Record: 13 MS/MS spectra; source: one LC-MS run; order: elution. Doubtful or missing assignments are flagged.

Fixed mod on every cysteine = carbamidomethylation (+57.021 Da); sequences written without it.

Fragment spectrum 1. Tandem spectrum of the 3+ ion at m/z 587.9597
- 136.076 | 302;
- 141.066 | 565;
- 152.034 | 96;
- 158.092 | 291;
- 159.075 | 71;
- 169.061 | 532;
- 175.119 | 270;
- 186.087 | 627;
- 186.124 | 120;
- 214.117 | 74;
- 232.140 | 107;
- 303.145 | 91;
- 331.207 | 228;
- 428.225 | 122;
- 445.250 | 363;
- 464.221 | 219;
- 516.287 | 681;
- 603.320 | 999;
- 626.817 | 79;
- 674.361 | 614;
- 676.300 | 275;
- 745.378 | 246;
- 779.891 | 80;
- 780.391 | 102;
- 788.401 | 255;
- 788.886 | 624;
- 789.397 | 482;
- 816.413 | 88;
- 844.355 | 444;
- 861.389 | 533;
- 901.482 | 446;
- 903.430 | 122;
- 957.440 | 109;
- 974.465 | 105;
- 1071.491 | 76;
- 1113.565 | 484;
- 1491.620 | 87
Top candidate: unassigned

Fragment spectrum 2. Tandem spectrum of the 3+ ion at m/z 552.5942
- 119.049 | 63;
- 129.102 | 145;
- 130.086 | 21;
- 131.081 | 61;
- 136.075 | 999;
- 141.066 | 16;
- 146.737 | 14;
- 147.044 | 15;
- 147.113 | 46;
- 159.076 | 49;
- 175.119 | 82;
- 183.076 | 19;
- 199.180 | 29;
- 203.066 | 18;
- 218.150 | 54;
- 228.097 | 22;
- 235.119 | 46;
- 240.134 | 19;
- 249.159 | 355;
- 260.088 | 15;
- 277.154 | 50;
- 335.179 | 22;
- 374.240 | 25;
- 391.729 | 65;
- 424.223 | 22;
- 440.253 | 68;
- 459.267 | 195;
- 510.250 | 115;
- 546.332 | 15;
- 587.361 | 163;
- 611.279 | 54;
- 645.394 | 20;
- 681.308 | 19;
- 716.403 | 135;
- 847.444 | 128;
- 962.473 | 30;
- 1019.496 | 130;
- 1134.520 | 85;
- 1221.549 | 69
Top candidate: no reliable match

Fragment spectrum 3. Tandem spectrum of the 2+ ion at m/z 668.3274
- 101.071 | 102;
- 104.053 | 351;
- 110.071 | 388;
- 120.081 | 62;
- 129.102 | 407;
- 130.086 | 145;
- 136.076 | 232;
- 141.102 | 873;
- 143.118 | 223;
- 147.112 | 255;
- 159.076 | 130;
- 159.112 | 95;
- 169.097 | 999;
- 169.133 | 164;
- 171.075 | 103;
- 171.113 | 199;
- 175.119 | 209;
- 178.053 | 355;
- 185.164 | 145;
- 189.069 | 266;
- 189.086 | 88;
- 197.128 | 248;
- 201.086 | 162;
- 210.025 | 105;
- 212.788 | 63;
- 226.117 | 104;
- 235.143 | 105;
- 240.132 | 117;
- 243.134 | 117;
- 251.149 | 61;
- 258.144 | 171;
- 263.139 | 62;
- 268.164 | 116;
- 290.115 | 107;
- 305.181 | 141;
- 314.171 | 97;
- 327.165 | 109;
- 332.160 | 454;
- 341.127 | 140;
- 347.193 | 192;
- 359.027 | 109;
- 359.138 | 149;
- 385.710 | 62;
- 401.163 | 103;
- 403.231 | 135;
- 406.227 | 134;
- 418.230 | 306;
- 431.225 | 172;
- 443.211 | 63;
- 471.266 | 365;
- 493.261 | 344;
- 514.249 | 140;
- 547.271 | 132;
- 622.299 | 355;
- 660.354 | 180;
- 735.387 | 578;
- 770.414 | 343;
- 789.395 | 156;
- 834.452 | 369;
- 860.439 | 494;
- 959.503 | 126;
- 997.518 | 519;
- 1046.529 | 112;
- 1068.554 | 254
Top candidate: unidentified

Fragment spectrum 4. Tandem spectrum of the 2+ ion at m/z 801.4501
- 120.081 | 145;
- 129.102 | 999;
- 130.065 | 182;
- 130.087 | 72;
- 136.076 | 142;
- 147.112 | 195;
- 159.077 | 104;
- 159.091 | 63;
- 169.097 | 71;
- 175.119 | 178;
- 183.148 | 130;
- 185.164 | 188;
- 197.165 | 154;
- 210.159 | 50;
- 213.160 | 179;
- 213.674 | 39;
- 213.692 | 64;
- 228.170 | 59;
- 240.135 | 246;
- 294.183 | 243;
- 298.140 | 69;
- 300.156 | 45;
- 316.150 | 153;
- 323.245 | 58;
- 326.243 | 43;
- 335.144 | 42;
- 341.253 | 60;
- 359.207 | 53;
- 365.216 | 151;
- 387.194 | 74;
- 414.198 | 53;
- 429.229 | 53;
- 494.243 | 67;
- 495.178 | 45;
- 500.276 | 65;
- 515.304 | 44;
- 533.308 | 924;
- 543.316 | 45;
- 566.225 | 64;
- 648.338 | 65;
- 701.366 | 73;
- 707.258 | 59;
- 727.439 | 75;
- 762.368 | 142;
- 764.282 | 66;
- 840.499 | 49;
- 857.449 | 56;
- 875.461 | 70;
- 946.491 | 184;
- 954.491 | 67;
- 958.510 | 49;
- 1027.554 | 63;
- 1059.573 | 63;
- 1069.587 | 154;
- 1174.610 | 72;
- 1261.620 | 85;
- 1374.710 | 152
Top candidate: unidentified

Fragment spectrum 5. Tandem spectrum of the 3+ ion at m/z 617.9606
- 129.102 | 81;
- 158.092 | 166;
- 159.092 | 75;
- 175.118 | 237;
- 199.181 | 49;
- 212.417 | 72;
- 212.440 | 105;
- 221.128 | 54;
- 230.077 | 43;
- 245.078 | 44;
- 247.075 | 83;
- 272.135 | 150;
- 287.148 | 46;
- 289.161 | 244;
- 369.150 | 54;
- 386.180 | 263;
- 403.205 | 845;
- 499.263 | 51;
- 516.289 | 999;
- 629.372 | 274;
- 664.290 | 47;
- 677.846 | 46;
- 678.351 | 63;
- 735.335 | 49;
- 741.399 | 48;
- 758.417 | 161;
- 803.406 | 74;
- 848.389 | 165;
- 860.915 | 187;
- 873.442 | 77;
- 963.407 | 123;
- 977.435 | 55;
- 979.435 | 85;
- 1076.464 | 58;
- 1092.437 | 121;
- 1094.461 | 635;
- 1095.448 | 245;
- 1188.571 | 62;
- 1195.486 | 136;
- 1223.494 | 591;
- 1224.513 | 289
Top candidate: no confident match

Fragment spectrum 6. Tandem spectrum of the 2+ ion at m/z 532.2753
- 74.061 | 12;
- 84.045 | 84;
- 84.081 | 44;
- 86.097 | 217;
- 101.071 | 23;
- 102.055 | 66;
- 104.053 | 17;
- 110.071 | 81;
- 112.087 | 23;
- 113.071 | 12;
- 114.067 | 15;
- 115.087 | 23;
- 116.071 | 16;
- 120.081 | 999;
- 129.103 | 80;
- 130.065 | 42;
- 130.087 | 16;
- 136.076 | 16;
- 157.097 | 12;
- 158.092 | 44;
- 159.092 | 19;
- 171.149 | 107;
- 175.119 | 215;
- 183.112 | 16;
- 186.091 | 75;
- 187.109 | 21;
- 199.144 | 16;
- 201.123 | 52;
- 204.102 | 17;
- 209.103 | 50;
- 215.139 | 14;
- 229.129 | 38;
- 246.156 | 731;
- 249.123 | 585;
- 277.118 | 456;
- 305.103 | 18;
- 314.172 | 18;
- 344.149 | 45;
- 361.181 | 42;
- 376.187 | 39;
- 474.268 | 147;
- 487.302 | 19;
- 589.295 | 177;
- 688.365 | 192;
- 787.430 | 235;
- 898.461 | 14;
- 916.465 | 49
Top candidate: FEVVDLDGR(+14.02)
Assignment confidence: 25%
Other contenders: FEVVDLD(+14.02)GR - 15%
Marked peaks (first sequence): 120.081 = F immonium, 246.156 = y2, 249.123 = a2, 277.118 = b2, 787.430 = y7, 86.097 = L/I immonium, 688.365 = y6, 589.295 = y5, 474.268 = y4, 171.149 = internal VV-CO, 84.045 = E-H2O immonium, 102.055 = E immonium, 916.465 = y8, 361.181 = y3, 376.187 = b3, 229.129 = y2-NH3, 314.172 = internal VVD, 199.144 = internal VV, 898.461 = y8-H2O

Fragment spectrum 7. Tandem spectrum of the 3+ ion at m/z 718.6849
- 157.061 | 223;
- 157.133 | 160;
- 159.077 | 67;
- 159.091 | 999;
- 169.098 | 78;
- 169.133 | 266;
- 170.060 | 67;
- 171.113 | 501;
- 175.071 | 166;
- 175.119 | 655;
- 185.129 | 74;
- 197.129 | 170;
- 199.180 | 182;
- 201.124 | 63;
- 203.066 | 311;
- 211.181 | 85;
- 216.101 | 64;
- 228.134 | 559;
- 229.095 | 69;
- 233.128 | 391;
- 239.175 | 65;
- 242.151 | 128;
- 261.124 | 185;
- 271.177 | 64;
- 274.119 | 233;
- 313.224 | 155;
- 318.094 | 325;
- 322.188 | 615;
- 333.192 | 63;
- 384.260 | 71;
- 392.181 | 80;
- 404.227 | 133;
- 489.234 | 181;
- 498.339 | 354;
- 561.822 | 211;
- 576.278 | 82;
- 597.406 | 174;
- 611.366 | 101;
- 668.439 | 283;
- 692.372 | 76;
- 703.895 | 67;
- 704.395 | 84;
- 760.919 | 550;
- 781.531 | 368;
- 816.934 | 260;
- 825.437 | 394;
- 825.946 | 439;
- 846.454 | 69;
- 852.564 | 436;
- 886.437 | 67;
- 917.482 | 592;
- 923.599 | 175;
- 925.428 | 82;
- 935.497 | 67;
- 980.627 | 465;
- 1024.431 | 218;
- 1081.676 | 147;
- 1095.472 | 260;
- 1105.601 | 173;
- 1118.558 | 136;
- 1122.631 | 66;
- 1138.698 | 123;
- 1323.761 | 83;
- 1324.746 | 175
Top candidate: SDDWENNAVGLLHEELRR as its M+1 isotope
Assignment confidence: 90%
PTMs: none; Theoretical neutral mass: 2152.0297 Da; Backbone bonds with an ion: 7 of 17
Marked peaks: 159.091 = W immonium, 175.119 = y1, 228.134 = internal AVG, 760.919 = y13 2+, 825.946 = y14 2+ iso1, 825.437 = y14 2+, 318.094 = b3, 203.066 = b2, 816.934 = y14-NH3 2+, 561.822 = y9 2+, 1105.601 = y9-NH3, 175.071 = a2, 704.395 = y12 2+ iso1, 935.497 = y7-NH3, 703.895 = y12 2+, 1122.631 = y9

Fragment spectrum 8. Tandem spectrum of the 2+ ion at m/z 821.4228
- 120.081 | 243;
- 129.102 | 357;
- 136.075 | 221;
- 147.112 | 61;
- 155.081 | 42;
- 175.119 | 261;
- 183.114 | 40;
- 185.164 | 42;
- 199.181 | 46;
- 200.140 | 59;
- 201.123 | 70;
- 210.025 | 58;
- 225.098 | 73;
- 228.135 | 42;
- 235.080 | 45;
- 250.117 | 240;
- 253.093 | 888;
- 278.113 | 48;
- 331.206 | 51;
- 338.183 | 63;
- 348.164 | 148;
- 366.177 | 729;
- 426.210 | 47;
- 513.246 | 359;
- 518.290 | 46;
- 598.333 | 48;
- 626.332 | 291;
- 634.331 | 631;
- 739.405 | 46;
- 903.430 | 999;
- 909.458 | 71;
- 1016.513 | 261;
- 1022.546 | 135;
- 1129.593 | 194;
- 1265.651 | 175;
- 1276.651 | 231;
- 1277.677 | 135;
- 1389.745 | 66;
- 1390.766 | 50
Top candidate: not identified

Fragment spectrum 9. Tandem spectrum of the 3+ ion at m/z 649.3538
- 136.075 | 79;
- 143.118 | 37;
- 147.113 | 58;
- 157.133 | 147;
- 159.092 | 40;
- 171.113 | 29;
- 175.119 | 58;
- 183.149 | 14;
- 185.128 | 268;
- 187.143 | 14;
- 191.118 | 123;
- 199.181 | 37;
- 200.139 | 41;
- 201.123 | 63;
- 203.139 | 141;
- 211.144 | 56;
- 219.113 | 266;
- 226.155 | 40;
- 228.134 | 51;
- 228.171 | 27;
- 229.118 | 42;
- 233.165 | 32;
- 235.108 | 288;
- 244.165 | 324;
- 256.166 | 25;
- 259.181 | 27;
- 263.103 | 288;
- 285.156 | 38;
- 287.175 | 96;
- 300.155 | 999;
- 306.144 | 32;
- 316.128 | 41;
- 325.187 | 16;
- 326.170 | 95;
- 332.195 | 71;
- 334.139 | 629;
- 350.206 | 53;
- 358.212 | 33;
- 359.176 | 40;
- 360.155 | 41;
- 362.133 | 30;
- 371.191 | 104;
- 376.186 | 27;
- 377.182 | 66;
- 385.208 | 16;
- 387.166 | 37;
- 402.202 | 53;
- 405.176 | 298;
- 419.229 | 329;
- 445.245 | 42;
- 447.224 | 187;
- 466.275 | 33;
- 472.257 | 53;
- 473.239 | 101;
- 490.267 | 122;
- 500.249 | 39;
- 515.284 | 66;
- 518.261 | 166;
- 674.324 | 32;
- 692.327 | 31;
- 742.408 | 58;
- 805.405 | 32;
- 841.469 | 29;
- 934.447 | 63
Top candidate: AKFDETIEVAVNLGVDPK as its M+1 isotope
Assignment confidence: 90%
PTMs: none; Theoretical neutral mass: 1944.0204 Da; Backbone bonds with an ion: 9 of 17
Marked peaks: 244.165 = y2, 515.284 = y5, 934.447 = b8, 742.408 = y7, 147.113 = y1, 200.139 = b2, 226.155 = y2-H2O, 674.324 = b6-H2O, 805.405 = b7, 692.327 = b6, 841.469 = y8

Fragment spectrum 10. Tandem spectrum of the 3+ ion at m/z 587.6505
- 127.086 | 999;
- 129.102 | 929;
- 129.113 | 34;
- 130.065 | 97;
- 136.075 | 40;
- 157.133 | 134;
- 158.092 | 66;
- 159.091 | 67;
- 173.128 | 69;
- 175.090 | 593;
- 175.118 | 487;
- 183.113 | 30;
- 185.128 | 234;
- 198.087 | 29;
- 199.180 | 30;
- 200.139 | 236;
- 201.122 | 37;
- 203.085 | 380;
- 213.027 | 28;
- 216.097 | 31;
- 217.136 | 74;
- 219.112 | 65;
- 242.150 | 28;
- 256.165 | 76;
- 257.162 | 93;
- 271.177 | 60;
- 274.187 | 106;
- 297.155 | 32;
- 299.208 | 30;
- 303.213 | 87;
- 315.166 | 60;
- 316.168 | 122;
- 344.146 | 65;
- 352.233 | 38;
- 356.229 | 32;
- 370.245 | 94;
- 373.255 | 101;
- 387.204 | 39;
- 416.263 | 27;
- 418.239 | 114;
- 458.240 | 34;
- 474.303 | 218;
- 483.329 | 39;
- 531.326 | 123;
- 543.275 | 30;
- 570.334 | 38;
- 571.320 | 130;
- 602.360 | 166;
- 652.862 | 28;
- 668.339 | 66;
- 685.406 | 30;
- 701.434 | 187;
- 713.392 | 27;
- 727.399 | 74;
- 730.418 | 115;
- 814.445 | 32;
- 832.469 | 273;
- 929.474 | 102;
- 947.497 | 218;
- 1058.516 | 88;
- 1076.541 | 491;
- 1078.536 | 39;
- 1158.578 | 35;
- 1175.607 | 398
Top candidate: AMLAGK(+14.02)VEDMLNTVVR
Assignment confidence: 50%
Other contenders: AMIAGK(+14.02)VEDMLNTVVR - 30%
Marked peaks (first sequence): 175.090 = a2, 1076.541 = y9, 175.118 = y1, 1175.607 = y10, 203.085 = b2, 832.469 = y7, 200.139 = internal GK(+14.02), 185.128 = internal LA, 474.303 = y4, 947.497 = y8, 701.434 = y6, 157.133 = internal LA-CO, 571.320 = y5-NH3, 316.168 = b3, 274.187 = y2, 929.474 = b9, 373.255 = y3, 370.245 = internal AGK(+14.02)V, 257.162 = y2-NH3, 173.128 = internal TV-CO, 158.092 = y1-NH3, 344.146 = internal VED, 315.166 = internal NTV, 271.177 = internal AGK(+14.02), 387.204 = b4, 570.334 = y5-H2O, 201.122 = internal TV, 1158.578 = y10-NH3, 129.113 = R immonium, 297.155 = internal NTV-H2O, 356.229 = y3-NH3, 814.445 = b8, 216.097 = internal NT, 299.208 = internal GK(+14.02)V, 183.113 = internal TV-H2O, 685.406 = b7, 198.087 = internal NT-H2O, 242.150 = internal LAG

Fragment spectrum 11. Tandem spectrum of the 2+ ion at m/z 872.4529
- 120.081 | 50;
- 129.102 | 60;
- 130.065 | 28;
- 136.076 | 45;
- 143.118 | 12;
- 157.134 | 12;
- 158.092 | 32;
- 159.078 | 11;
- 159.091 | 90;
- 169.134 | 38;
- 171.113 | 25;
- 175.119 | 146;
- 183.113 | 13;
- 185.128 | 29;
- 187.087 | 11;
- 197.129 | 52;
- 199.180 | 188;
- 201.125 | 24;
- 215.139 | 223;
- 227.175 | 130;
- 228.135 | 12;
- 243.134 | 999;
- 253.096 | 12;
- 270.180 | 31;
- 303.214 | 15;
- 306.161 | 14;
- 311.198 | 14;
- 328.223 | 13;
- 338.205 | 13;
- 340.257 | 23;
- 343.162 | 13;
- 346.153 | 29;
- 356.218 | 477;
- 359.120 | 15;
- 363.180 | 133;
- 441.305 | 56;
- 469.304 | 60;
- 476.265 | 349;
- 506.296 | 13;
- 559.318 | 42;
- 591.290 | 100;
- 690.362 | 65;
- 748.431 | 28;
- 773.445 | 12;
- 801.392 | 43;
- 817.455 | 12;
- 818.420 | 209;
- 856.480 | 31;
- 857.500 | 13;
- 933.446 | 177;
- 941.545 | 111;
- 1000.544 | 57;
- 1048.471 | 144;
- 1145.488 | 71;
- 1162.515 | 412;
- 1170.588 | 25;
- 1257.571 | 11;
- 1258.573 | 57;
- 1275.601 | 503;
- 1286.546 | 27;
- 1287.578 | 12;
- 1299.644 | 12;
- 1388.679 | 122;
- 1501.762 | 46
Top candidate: VE(+14.02)LILNDDQVDIGMR
Assignment confidence: 90%
PTMs: methylation on E2; Theoretical neutral mass: 1742.8873 Da; Backbone bonds with an ion: 13 of 14
Marked peaks: 243.134 = b2, 1275.601 = y11, 356.218 = b3, 1162.515 = y10, 476.265 = y4, 215.139 = a2, 818.420 = y7, 199.180 = internal LI-CO, 933.446 = y8, 175.119 = y1, 1048.471 = y9, 363.180 = y3, 227.175 = internal LI, 1388.679 = y12, 591.290 = y5, 1145.488 = y10-NH3, 690.362 = y6, 469.304 = b4, 1258.573 = y11-NH3, 441.305 = a4, 1501.762 = y13, 801.392 = y7-NH3, 158.092 = y1-NH3, 346.153 = y3-NH3, 171.113 = internal IG, 340.257 = internal LIL, 359.120 = internal DDQ, 306.161 = y2, 328.223 = a3, 338.205 = b3-H2O, 343.162 = internal LND, 143.118 = internal IG-CO, 228.135 = internal LN

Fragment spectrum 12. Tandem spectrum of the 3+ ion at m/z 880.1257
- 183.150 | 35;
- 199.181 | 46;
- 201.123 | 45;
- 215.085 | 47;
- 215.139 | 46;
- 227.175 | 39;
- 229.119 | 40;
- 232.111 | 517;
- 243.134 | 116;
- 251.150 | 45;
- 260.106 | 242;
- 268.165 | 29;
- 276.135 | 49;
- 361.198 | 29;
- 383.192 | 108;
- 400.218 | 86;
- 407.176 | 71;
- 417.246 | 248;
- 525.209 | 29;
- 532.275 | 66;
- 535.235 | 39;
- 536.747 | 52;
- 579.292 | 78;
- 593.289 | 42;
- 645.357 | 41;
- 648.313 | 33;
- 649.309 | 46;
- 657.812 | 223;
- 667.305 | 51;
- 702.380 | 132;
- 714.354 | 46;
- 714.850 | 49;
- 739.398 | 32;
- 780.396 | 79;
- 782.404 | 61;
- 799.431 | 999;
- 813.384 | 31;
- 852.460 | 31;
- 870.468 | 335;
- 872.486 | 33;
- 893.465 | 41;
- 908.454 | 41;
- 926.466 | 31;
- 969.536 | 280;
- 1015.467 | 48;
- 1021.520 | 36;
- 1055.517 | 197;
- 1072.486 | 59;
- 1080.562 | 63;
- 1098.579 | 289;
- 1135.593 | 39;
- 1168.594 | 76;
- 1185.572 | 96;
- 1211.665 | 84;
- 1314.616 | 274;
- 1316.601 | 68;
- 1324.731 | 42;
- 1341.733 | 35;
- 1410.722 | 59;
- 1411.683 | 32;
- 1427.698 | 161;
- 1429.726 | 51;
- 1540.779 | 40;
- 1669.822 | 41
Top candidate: unidentified

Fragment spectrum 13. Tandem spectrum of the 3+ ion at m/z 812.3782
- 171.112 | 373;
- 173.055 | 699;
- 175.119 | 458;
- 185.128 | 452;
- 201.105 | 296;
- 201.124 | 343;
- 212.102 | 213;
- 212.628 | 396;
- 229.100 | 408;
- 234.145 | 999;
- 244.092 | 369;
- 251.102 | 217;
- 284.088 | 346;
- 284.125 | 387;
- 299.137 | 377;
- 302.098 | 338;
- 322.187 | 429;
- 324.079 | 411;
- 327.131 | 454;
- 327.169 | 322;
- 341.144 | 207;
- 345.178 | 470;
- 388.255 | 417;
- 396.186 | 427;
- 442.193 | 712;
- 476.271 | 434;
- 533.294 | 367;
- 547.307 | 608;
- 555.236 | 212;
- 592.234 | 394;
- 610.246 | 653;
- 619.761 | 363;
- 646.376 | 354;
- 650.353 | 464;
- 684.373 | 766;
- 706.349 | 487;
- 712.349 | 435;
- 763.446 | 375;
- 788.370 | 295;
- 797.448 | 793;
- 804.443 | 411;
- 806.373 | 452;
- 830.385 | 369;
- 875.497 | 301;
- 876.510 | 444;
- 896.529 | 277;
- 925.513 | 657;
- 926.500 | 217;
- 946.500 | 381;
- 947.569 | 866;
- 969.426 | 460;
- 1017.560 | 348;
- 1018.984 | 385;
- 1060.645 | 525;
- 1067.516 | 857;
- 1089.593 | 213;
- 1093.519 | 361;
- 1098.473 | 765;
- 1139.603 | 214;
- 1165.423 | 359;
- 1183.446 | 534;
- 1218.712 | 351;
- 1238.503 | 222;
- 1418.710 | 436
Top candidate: not identified

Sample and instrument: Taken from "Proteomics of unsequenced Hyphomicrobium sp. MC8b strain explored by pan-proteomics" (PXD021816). The sample comes from Hyphomicrobium sp. MC8b. Sample conditions: strain: MC8b; material: cells; medium: mineral minimal medium; time: exponential phase; genome: PRJEB40967. Digestion of the proteins employed trypsin. The mass spectrometer was Q Exactive HF.